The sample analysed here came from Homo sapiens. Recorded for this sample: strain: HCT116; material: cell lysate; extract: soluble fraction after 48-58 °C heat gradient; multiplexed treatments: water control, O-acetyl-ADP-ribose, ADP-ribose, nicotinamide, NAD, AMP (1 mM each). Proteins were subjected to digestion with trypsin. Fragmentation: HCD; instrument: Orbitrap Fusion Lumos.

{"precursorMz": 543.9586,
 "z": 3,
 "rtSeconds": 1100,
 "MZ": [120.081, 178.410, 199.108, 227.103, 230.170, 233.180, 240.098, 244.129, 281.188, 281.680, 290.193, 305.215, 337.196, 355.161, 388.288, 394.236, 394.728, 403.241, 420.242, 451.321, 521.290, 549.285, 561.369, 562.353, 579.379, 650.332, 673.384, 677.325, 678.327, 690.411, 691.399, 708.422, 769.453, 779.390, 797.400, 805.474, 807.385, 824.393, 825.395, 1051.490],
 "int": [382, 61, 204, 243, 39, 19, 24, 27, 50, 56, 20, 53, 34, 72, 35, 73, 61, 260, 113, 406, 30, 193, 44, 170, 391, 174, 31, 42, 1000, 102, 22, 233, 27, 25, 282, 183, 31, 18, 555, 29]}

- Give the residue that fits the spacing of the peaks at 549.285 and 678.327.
  A gap of 129.042 fits glutamate (E), residue mass 129.043.

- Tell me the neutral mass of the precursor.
  The m/z less the proton mass (1.00728), all multiplied by 3, is 1628.854 Da.

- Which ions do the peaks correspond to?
  y(1) +K[TMTpro] 451.321 | y(2) +Q 579.379 | y(2)^2 290.193 | y(3) +E 708.422 | y(4) +P 805.474 | y(4)^2 403.241 | b(1) +[TMTpro]-D 420.242 | b(2) +E 549.285 | b(3) +E 678.327 | b(4) +F 825.395 | b(6) +PE 1051.490 | y(2)-18 561.369 | y(2)-17 562.353 | y(2)-17^2 281.680 | y(3)-18 690.411 | y(3)-17 691.399 | y(4)-18^2 394.236 | y(4)-17^2 394.728 | b(4)-18 807.385 | a(2) 521.290 | a(3) 650.332 | a(4) 797.400 | PE-28 internal 199.108 | PE internal 227.103 | PEQ internal 355.161 | imm(F) 120.081 | tag ion 305.215

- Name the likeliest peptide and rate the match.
    [TMTpro]-DEEFPEQK[TMTpro], probability 0.99

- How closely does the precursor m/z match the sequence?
  The calculated value is m/z 543.9587, and the resulting error is -0.2 ppm.

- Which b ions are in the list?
  b1, b2, b3, b4 and b6.

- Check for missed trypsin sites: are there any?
  None.

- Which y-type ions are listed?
  y1, y2, y3 and y4.